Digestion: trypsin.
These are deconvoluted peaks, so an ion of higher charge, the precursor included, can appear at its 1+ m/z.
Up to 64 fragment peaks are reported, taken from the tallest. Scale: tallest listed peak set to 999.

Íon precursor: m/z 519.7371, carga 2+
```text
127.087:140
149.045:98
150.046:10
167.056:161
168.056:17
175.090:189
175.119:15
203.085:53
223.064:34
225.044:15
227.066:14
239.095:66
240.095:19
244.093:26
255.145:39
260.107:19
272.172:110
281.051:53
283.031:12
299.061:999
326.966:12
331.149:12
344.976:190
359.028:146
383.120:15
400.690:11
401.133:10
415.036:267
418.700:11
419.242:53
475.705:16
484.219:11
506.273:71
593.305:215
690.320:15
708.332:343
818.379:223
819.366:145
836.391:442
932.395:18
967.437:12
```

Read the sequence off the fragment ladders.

The precursor is at m/z 519.7371, its charge is 2+, and its neutral mass is 1037.460 Da.

The y series is read from the C-terminus and starts from water plus a proton (19.018):
y1 175.119: +156.101 = R
y2 272.172: +97.053 = P
y3 419.242: +147.070 = F
y4 506.273: +87.031 = S
y5 593.305: +87.032 = S
y6 708.332: +115.027 = D
y7 836.391: +128.059 = Q
y8 967.437: +131.046 = M
Last y -> MH+ (whole peptide): 71.03 = A

matched_peptide = AMQDSSFPR; calculated_mass = 1037.460 Da.

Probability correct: 0.99
Labelled peaks: 836.391 is y7 | 708.332 is y6 | 818.379 is y7-H2O | 593.305 is y5 | 175.090 is a2 | 819.366 is y7-NH3 | 272.172 is y2 | 506.273 is y4 | 203.085 is b2 | 419.242 is y3 | 255.145 is y2-NH3 | 244.093 is QD internal | 260.107 is MQ internal | 475.705 is y8-NH3^2+ | 175.119 is y1 | 690.320 is y6-H2O | 967.437 is y8 | 484.219 is y8^2+ | 418.700 is y7^2+